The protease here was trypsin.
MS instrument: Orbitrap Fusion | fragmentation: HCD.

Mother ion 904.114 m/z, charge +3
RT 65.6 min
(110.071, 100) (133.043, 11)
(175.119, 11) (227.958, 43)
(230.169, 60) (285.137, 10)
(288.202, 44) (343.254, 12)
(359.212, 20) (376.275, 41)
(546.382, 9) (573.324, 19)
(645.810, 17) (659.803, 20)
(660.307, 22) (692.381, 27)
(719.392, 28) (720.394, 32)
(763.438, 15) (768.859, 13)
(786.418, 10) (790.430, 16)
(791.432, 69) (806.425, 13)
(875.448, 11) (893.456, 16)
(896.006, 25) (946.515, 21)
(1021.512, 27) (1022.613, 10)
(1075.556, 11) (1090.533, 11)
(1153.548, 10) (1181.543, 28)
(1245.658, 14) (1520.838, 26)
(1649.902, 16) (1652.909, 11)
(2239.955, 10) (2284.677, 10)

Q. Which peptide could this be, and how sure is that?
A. (tmt)-LSFDNSQC(cam)HFAVEGGINNDK(tmt) - 0.99

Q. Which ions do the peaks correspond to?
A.
110.071,imm. H
133.043,imm. C(cam)
230.169,whole tag
285.137,int HF
343.254,b1+
376.275,y1+
659.803,b9++
660.307,b9++ 13C
692.381,b4+
719.392,y4+
768.859,b11++
806.425,b5+
875.448,b6-H2O+
893.456,b6+
946.515,y7+
1021.512,b7+
1075.556,y8+
1153.548,a8+
1181.543,b8+
1245.658,y10+

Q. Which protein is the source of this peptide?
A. Apolipophorins (apolpp, Q9V496), residues 1041 to 1060 (not unique: other genes encoding it, 1).

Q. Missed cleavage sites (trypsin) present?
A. The peptide contains none.